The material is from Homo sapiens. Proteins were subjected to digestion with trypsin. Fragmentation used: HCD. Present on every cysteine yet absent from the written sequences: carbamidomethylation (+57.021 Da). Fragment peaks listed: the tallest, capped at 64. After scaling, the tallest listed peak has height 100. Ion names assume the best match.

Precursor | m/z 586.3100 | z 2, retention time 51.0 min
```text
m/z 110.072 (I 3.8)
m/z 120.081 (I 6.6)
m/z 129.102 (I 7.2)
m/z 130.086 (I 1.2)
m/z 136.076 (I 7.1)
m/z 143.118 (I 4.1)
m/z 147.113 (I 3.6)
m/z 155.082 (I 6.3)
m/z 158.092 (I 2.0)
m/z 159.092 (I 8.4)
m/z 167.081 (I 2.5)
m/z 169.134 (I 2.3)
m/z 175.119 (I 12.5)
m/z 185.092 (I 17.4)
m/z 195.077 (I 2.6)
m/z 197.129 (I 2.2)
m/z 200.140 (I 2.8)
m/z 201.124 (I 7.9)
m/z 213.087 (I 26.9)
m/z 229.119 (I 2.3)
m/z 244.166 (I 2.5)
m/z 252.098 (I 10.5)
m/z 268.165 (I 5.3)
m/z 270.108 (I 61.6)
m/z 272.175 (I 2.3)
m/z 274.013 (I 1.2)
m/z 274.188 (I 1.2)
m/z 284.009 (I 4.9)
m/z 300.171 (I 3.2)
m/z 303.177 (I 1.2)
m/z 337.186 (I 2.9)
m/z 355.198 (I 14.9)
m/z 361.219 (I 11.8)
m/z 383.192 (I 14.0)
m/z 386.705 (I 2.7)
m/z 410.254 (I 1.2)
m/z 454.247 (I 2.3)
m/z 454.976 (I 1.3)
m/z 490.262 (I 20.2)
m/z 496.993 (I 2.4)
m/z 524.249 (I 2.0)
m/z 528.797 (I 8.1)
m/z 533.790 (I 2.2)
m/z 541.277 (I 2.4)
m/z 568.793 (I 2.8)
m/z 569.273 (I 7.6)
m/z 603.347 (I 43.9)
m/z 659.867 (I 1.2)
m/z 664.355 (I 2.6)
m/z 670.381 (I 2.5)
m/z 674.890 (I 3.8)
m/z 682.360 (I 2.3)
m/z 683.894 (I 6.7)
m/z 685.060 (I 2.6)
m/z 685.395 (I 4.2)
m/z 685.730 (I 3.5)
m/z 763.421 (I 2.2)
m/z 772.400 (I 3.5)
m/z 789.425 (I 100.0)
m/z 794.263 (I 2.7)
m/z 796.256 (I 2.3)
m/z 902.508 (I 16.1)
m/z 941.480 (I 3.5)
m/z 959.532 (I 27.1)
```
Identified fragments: 175.119: y1, 274.188: y2, 361.219: y3, 490.262: y4, 603.347: y5, 789.425: y6, 902.508: y7, 959.532: y8, 528.797: y9++, 213.087: b2, 270.108: b3, 383.192: b4, 569.273: b5, 682.360: b6, 158.092: y1-NH3, 772.400: y6-NH3, 386.705: y6-NH3++, 195.077: b2-H2O, 252.098: b3-H2O, 185.092: a2, 355.198: a4, 541.277: a5, 155.082: internal PG, 268.165: internal PGL, 272.175: internal LW-CO, 300.171: internal LW, 454.247: internal PGLW, 159.092: Imm-W
Top hit: N[Deamidated]PGLWLESVR
Match confidence: 0.99
Alternatives: none in contention
PTMs: deamidation on N1 | Intensity explained: 79% | Backbone bonds with an ion: 9 of 9 | Protein match: Pre-mRNA-processing factor 6 (PRPF6, O94906) | Residues: 776-785 | Observed mass: 1170.605 Da | Stretches of unproven order: none